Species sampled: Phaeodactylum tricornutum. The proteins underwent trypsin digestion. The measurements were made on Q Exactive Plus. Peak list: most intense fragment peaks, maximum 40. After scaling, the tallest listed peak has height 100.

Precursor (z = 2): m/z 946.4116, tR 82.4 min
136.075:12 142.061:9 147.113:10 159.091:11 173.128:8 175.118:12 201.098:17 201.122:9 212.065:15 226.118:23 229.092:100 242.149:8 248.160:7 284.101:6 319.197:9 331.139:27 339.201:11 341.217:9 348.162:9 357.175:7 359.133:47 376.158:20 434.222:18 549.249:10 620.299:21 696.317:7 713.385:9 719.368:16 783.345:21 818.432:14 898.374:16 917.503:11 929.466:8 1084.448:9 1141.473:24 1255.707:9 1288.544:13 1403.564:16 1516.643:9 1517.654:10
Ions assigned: 147.113 y1 +K, 248.160 y2 +T, 319.197 y3 +A, 434.222 y4 +D, 549.249 y5 +D, 696.317 y6 +F, 783.345 y7 +S, 898.374 y8 +D, 1084.448 y9 +W, 1141.473 y10 +G, 1288.544 y11 +F, 1403.564 y12 +D, 1516.643 y13 +I, 229.092 b2 +[+57.0215]-NG, 376.158 b3 +F, 212.065 b2-NH3, 359.133 b3-NH3, 201.098 a2, 348.162 a3, 159.091 immonium W, 1517.654 y13+i
Sequence: [+57.0215]-NGFIDFGWDSFDDATK
Estimated confidence: 65%
Also possible: none of these (confidence 35%)
Precursor neutral mass: 1890.809 Da